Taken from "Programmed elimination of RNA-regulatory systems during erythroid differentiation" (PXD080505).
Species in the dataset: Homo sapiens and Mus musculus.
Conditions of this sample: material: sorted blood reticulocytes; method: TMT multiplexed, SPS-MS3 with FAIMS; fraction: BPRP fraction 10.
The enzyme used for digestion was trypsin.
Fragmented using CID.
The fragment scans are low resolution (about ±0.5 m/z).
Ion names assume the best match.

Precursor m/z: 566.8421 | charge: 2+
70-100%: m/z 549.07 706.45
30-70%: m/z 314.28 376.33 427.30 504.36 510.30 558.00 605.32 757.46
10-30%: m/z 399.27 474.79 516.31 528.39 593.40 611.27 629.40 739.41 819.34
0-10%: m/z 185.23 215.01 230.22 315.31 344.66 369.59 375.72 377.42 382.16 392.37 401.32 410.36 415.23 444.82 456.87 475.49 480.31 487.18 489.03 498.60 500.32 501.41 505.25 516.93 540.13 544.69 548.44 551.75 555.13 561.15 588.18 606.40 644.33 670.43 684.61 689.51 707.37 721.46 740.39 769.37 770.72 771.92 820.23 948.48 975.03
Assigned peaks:
376.33,y1
504.36,y2
605.32,y3
706.45,y4
474.79,y6++
185.23,b2
314.28,b3
427.30,b4
528.39,b5
629.40,b6
757.46,b7
689.51,y4-NH3
739.41,b7-H2O
399.27,a4
500.32,a5
510.30,y7++ or b5-H2O
558.00,precursor-H2O++
377.42,y1 M+1
505.25,y2 M+1
606.40,y3 M+1
707.37,y4 M+1
Interpretation: IAEITTQK(tmt)
Conf.: 99%
Formula: C47[13C]4H90N11[15N]O16
Theoretical neutral mass: 1131.6702 Da
Error: -0.5 ppm
Explained intensity: 64%
Backbone bonds with an ion: 6 of 7
Protein: Structural maintenance of chromosomes protein 4 (Smc4, Q8CG47)
Residues: 332-339
Precursor neutral mass: 1131.670 Da